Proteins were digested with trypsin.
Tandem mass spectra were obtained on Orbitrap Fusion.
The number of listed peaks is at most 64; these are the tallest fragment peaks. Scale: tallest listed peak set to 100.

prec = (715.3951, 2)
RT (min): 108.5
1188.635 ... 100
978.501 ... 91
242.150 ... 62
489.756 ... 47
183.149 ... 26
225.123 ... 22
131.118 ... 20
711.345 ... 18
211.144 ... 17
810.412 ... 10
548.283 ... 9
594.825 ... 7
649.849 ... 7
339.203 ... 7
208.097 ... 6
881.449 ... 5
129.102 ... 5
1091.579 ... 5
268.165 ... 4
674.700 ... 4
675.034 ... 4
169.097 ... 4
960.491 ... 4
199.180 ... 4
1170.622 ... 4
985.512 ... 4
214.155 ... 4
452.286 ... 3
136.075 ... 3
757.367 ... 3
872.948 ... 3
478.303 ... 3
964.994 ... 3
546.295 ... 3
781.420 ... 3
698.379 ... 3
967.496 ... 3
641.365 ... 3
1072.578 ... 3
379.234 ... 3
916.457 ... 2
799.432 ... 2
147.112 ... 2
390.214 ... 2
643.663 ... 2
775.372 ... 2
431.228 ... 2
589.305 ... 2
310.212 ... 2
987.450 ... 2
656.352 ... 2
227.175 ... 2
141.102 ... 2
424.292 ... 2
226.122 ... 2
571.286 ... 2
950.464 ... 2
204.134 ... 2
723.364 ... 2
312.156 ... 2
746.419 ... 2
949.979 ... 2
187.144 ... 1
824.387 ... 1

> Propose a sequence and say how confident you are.
- IQPLPAVYGTWGK, probability 0.99

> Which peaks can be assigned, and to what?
{"1188.635": "y11", "978.501": "y9", "242.150": "b2", "489.756": "y9++", "183.149": "internal PL-CO", "225.123": "b2-NH3", "711.345": "y6", "211.144": "internal PL", "810.412": "y7", "548.283": "y5", "594.825": "y11++", "649.849": "y12-H2O++", "339.203": "b3", "881.449": "y8", "129.102": "y1-H2O", "1091.579": "y10", "268.165": "internal PAV", "169.097": "internal PA", "960.491": "y9-H2O", "1170.622": "y11-H2O", "214.155": "a2", "452.286": "b4", "136.075": "immonium Y", "478.303": "internal PLPAV", "546.295": "y10++", "641.365": "internal PLPAVY", "379.234": "internal PLPA", "147.112": "y1", "390.214": "y3", "431.228": "internal PAVY", "141.102": "internal PA-CO", "424.292": "a4", "204.134": "y2"}